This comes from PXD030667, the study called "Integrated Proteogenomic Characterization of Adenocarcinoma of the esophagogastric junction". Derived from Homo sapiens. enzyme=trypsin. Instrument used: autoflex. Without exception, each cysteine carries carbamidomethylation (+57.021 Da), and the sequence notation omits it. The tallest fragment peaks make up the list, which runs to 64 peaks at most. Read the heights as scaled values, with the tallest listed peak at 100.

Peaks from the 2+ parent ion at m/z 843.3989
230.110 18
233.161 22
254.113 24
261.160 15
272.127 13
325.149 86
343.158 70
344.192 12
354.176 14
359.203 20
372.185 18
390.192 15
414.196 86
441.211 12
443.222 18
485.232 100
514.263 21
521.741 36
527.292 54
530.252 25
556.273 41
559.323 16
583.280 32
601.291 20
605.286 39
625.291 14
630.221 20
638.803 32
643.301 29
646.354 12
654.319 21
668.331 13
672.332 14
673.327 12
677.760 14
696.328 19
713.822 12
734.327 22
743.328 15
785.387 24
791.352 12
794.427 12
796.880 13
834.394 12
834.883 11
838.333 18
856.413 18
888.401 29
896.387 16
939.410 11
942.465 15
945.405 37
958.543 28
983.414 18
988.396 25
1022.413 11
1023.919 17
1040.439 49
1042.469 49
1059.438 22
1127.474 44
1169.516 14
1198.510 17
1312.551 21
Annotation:
- y2 +NK, 261.160
- y5 +GLQ, 559.323
- y6 +S, 646.354
- y11, 1169.516
- b8, 983.414
- b9 +G, 1040.439
- b10 +S, 1127.474
- y3-NH3, 372.185
- y13-H2O++, 713.822
- b7-NH3, 838.333
- b9-H3PO4, 942.465
- p-H3PO4++, 794.427
- p-H2O++, 834.394
- p-NH3++, 834.883
Putative IDs:
- LKM(ox)QNGS(ph)KGSGLQNK, favoured, 75%
- LKM(ox)QNGSKGS(ph)GLQNK, outside chance, 15%
Protein's organism: Homo sapiens; Measured neutral mass: 1684.783 Da